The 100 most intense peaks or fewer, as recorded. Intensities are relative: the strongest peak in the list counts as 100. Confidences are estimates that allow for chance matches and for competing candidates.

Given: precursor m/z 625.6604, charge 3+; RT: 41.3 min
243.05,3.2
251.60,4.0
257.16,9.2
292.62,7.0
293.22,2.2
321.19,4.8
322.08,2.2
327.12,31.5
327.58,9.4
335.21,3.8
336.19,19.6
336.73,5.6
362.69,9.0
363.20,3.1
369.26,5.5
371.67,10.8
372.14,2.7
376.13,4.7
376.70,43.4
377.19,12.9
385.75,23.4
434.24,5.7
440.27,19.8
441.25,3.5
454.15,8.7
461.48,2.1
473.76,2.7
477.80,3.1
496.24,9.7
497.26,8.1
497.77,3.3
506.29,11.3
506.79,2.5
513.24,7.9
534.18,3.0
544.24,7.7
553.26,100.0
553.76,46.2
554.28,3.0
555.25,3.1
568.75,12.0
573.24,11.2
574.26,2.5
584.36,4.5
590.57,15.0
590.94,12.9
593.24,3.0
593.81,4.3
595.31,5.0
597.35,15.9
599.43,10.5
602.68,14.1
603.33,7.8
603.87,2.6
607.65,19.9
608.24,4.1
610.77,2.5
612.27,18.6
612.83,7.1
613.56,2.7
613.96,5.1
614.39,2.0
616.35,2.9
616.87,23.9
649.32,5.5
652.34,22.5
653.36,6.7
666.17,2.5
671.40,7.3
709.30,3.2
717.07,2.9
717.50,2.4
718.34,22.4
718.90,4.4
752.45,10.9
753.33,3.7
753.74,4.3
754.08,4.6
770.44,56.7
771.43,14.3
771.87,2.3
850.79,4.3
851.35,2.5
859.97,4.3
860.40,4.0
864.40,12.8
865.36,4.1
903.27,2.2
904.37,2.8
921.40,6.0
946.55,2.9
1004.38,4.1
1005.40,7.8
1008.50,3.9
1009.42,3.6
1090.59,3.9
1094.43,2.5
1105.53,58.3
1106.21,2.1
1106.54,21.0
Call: [TMTpro]-AHASVPSGPDPDAPPR, confident, 99%
Elemental formula: C75[13C]7H128N22[15N]2O26; Theoretical neutral mass: 1873.9607 Da; Error: -0.7 ppm; Explained intensity: 49%; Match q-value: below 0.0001; Protein: Diaminobutyrate--2-oxoglutarate transaminase (KY5_5926, A0A291QHI8); Taxon: Streptomyces formicae; Stretches of unproven order: A1-H2, P9-D10, P14-R16
Assigned peaks: 257.16 b(2) 2+, 327.12 y(6) 2+ or b(4)-H2O 2+, 336.19 b(4) 2+, 369.26 y(3), 385.75 b(5) 2+, 440.27 y(4), 441.25 y(4) 13C, 506.29 b(8) 2+, 513.24 b(2), 553.26 y(11) 2+, 555.25 y(5), 584.36 b(3), 602.68 y(12) 2+, 612.27 b(10) 2+, 652.34 y(6), 671.40 b(4), 718.34 b(12) 2+, 752.45 b(5)-H2O, 753.33 b(5)-H2O 13C, 770.44 b(5), 771.43 b(5) 13C, 864.40 y(8), 865.36 y(8) 13C, 921.40 y(9), 1008.50 y(10), 1105.53 y(11)

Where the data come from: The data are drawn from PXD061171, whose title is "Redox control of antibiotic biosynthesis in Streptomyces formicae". organism=Streptomyces formicae. Sample details: material: whole-cell biomass; medium: SFM agar; time: 5 days growth. The protease used was trypsin. Measured on Orbitrap Eclipse (CID). The fragment scans are low resolution (about ±0.5 m/z).